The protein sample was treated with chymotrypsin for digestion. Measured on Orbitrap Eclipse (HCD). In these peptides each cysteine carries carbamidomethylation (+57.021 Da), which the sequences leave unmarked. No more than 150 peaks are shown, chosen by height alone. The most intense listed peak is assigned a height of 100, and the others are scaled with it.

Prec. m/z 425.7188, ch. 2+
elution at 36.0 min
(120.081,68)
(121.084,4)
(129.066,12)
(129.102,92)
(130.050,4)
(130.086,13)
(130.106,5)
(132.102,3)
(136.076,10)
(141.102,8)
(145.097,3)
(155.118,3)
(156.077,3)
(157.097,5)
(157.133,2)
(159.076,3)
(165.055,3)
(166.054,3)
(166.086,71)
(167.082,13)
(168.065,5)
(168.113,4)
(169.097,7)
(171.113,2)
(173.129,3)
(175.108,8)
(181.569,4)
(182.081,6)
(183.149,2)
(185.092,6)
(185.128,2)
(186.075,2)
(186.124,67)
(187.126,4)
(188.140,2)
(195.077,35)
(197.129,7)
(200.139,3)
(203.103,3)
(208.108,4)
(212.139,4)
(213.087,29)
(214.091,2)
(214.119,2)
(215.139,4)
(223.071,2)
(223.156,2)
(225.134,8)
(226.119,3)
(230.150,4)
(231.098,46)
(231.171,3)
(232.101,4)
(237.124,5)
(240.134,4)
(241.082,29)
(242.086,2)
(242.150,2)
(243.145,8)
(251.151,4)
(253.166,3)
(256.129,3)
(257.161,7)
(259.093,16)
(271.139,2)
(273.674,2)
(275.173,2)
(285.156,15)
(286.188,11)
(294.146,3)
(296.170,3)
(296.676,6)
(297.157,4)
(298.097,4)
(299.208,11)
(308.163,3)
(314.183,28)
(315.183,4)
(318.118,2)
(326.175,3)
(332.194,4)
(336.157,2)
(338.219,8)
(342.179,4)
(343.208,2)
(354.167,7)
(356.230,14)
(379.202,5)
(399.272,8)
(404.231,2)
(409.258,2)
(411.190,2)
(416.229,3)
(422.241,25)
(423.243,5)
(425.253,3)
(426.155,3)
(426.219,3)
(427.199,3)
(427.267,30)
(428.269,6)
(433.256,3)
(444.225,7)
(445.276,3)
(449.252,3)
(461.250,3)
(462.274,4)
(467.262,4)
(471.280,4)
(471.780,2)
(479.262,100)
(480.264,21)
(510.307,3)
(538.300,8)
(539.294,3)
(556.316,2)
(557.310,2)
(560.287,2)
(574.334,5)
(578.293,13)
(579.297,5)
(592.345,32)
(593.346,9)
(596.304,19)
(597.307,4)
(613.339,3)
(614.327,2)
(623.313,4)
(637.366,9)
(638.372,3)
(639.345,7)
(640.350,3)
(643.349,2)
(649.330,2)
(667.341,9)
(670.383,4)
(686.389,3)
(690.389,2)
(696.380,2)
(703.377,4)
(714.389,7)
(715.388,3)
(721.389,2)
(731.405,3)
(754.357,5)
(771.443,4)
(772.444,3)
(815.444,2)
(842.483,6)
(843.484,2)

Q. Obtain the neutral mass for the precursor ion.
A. Taking the proton mass 1.00728 off the m/z and then multiplying by 2 gives 849.423 Da.

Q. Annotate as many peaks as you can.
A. [(166.086, "y_1 +F"), (237.124, "y_2 +A"), (294.146, "y_3 +G"), (422.241, "y_4 +K"), (479.262, "y_5 +G"), (240.134, "y_5++"), (592.345, "y_6 +L"), (296.676, "y_6++"), (721.389, "y_7 +E"), (259.093, "b_2 +EE"), (404.231, "y_4-H2O"), (703.377, "y_7-H2O"), (241.082, "b_2-H2O"), (354.167, "b_3-H2O"), (411.190, "b_4-H2O"), (596.304, "b_6-H2O"), (667.341, "b_7-H2O"), (231.098, "a_2"), (129.066, "GA internal"), (171.113, "LG internal"), (186.124, "GK internal"), (243.145, "GKG internal"), (257.161, "KGA internal"), (299.208, "LGK internal"), (314.183, "GKGA internal"), (356.230, "LGKG internal"), (120.081, "Imm-F"), (121.084, "Imm-F isotope"), (187.126, "GK internal isotope"), (232.101, "a_2 isotope"), (242.086, "b_2-H2O isotope"), (315.183, "GKGA internal isotope"), (423.243, "y_4 isotope"), (480.264, "y_5 isotope"), (593.346, "y_6 isotope"), (597.307, "b_6-H2O isotope")]

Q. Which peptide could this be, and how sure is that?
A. EELGKGAF
P(correct): 0.99

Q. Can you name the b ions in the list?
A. b2.

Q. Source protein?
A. Calcium/calmodulin-dependent protein kinase type II subunit delta (CAMK2D, Q13557), residues 18 to 25; the same sequence is also encoded elsewhere (other genes: 2).